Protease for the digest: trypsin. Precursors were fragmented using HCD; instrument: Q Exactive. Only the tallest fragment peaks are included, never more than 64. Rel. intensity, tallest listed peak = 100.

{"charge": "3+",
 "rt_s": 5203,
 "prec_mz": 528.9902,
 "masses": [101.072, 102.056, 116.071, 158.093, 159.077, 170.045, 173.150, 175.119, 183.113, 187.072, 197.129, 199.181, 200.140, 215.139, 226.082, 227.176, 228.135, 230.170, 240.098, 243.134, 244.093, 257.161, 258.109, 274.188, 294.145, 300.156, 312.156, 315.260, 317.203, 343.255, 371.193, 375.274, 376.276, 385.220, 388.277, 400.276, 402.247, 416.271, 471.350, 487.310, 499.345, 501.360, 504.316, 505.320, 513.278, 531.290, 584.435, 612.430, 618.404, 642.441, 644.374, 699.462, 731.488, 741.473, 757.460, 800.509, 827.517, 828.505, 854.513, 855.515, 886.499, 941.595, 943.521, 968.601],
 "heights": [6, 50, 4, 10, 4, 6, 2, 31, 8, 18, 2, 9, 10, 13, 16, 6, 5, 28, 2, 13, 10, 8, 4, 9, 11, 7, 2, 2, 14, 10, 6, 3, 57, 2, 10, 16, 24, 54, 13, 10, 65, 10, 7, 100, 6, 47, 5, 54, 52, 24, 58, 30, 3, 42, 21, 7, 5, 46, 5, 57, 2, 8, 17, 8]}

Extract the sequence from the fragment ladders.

Precursor m/z 528.9902, charge 3+, neutral mass 1583.949 Da.

Beginning at water plus a proton (19.018), read the y ions from the C-terminus:
y1 175.119: +156.101 = R
y2 274.188: +99.069 = V
y3 402.247: +128.059 = Q
y4 531.290: +129.043 = E
y5 644.374: +113.084 = L/I
y6 757.460: +113.086 = L/I
y7 886.499: +129.039 = E
y8 943.521: +57.022 = G
Intact peptide (MH+) less the final y ion: 641.44 = a stretch that the mass alone does not identify

Here is the b series, read from the N-terminus and starting from a proton (1.007):
b1 317.203: +316.196 = S with the terminal +229.16
b2 416.271: +99.068 = V
b4 642.441: +226.170 = maybe L/I + L/I
b5 699.462: +57.021 = G
b6 828.505: +129.043 = E
b7 941.595: +113.090 = L/I

That gives [+229.1629]-SV{226.170}GELLEQVR; these steps do not settle the rest. L = Leu or Ile.

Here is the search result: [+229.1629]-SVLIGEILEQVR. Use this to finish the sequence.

Gap 226.170 -> LI (226.168)
Its calculated mass is 1583.945 Da, and the precursor gives 1583.949.

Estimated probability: 99%
Fragment matches:
  101.072 imm(Q)
  102.056 imm(E)
  158.093 y1-NH3
  175.119 y1
  230.170 tag ion
  257.161 y2-NH3
  274.188 y2
  300.156 int. IGE
  317.203 b1
  371.193 int. LEQ
  385.220 y3-NH3
  388.277 a2
  402.247 y3
  416.271 b2
  501.360 a3
  513.278 y4-H2O
  531.290 y4
  642.441 b4
  644.374 y5
  699.462 b5
  757.460 y6
  800.509 a6
  828.505 b6
  886.499 y7
  941.595 b7
  943.521 y8
Probably co-isolated: [+229.1629]-IGVIENLLEK[+229.1629] (3+, m/z 529.34): y1 376.276, b2 400.276, b3 499.345, y2 505.320, b4 612.430, y3 618.404, y4 731.488, b5 741.473, b6 855.515, b7 968.601